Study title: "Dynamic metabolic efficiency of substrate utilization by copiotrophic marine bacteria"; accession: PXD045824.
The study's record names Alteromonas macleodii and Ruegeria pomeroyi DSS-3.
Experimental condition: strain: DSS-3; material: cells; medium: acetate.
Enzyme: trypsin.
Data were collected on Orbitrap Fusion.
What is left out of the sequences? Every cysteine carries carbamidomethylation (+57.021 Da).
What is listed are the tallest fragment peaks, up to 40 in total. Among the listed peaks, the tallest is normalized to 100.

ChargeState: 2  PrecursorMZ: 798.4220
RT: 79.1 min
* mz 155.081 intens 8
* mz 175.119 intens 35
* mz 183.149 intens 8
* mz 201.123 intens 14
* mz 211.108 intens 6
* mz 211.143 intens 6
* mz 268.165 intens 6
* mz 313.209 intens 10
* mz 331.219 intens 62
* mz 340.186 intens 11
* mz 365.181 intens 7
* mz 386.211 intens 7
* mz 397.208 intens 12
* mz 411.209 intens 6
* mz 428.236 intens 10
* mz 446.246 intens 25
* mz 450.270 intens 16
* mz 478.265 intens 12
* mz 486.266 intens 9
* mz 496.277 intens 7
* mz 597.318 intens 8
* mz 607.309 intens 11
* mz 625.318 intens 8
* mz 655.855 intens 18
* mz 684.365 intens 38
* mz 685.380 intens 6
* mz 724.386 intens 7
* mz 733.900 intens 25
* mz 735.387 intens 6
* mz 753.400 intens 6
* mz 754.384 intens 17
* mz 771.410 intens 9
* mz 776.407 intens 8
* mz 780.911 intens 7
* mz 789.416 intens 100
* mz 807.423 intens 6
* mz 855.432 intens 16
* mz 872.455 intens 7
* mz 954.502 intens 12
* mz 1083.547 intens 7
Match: EVGPLEVTPLDDRR
P(correct): 0.99
PTMs: none
Formula: C68H114N20O24
Precursor error: -1.3 ppm
Intensity explained: 89%
Backbone bonds with an ion: 10 of 13
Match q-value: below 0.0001
Protein: Protein HflC (hflC, Q5LTT2)
Position in protein: 69-82
Measured neutral mass: 1594.829 Da
Order not shown by the fragments: P4-L5, P9-D11
Marked peaks:
* 155.081 = int GP
* 175.119 = y1
* 183.149 = int PL-CO
* 201.123 = a2
* 211.108 = b2-H2O
* 211.143 = int PL
* 268.165 = int GPL
* 313.209 = y2-H2O
* 331.219 = y2
* 340.186 = int PLE
* 365.181 = b4-H2O
* 397.208 = int GPLE
* 428.236 = y3-H2O
* 446.246 = y3
* 478.265 = b5-H2O
* 486.266 = y8++
* 496.277 = b5
* 607.309 = b6-H2O
* 625.318 = b6
* 655.855 = y11++
* 684.365 = y12++
* 724.386 = b7
* 733.900 = y13++
* 753.400 = y6-H2O
* 754.384 = y6-NH3
* 771.410 = y6
* 789.416 = precursor-H2O++
* 807.423 = b8-H2O
* 855.432 = y7-NH3
* 872.455 = y7
* 954.502 = y8-NH3
* 1083.547 = y9-NH3